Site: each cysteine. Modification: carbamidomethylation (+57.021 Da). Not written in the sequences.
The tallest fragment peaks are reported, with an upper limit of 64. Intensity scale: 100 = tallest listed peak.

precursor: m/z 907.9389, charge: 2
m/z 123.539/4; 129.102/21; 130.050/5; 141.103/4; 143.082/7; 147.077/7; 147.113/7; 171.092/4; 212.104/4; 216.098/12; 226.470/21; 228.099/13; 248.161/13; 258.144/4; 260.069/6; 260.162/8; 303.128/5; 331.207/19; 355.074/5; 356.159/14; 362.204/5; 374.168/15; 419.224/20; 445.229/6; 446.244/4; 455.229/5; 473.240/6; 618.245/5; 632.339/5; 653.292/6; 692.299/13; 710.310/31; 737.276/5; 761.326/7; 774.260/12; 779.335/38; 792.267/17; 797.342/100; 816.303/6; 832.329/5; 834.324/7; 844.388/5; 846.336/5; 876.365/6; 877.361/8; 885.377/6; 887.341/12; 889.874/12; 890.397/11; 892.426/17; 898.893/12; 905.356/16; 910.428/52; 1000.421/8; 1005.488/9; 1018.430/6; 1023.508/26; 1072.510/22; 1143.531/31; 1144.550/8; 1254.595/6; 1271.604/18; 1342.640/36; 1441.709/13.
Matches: {"TNSAVAQAYYNSVDGVR": "confident"}
Modified residues: none; Error: +2.1 ppm; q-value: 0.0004; Observed mass: 1813.863 Da; Stretches of unproven order: T1-N2, Y10-N11, S12-D14, G15-R17
Interpreted peaks:
m/z 123.539/4 <n/a>; 129.102/21 <n/a>; 130.050/5 <n/a>; 141.103/4 <n/a>; 143.082/7 <n/a>; 147.077/7 <n/a>; 147.113/7 <n/a>; 171.092/4 <n/a>; 212.104/4 <n/a>; 216.098/12 <b2>; 226.470/21 <n/a>; 228.099/13 <n/a>; 248.161/13 <n/a>; 258.144/4 <int. SAV>; 260.069/6 <n/a>; 260.162/8 <n/a>; 303.128/5 <b3>; 331.207/19 <y3>; 355.074/5 <n/a>; 356.159/14 <b4-H2O>; 362.204/5 <n/a>; 374.168/15 <b4>; 419.224/20 <n/a>; 445.229/6 <n/a>; 446.244/4 <n/a>; 455.229/5 <y8²⁺>; 473.240/6 <b5>; 618.245/5 <n/a>; 632.339/5 <y6>; 653.292/6 <n/a>; 692.299/13 <n/a>; 710.310/31 <n/a>; 737.276/5 <n/a>; 761.326/7 <n/a>; 774.260/12 <n/a>; 779.335/38 <n/a>; 792.267/17 <n/a>; 797.342/100 <n/a>; 816.303/6 <n/a>; 832.329/5 <n/a>; 834.324/7 <n/a>; 844.388/5 <n/a>; 846.336/5 <n/a>; 876.365/6 <n/a>; 877.361/8 <n/a>; 885.377/6 <n/a>; 887.341/12 <n/a>; 889.874/12 <n/a>; 890.397/11 <n/a>; 892.426/17 <y8-NH3>; 898.893/12 <n/a>; 905.356/16 <n/a>; 910.428/52 <n/a>; 1000.421/8 <n/a>; 1005.488/9 <n/a>; 1018.430/6 <n/a>; 1023.508/26 <n/a>; 1072.510/22 <y9>; 1143.531/31 <y10>; 1144.550/8 <n/a>; 1254.595/6 <n/a>; 1271.604/18 <y11>; 1342.640/36 <y12>; 1441.709/13 <y13>.

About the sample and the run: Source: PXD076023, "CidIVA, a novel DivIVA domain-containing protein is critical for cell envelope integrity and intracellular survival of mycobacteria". Protease used: trypsin. These are HCD spectra acquired on orbitrap.